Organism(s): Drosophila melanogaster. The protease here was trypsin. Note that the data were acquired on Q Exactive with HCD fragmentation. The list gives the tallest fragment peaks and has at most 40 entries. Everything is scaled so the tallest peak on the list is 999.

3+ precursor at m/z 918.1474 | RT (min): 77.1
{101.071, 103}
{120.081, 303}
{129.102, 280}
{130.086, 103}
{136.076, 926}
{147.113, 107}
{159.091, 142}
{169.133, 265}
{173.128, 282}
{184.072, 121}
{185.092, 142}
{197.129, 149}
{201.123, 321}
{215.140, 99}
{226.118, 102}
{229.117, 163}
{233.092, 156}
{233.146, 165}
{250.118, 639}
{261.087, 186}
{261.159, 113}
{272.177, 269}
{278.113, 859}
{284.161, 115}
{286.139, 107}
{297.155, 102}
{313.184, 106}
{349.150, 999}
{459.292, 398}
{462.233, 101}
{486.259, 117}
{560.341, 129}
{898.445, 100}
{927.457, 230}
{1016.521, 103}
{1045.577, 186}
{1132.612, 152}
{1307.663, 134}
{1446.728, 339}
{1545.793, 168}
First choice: NYALFIGDTVLVGEQSPASVMTPSKK
ID confidence: 0.90
PTMs: none; Precursor mass error: +1.8 ppm; Intensity explained: 74%; Cleavages seen: 10 of 25; Protein: FACT complex subunit spt16 (dre4, Q8IRG6); Location: 399-424; Species: Drosophila melanogaster; Precursor neutral mass: 2751.420 Da; Order not fixed by the main ion series: N1-Y2, F5-L11, G13-Q15, P17-M21, P23-K25
Fragment matches:
imm Q	101.07
imm F	120.08
y1-H2O	129.10
y1-NH3	130.09
imm Y	136.08
y1	147.11
int(TV-CO)	173.13
int(SP)	185.09
int(TV)	201.12
a2	250.12
b2-NH3	261.09
int(LF)	261.16
b2	278.11
int(IGD)	286.14
int(PSK)	313.18
b3	349.15
y4	459.29
b4	462.23
y5	560.34
y10	1045.58
y11	1132.61
y14	1446.73
y15	1545.79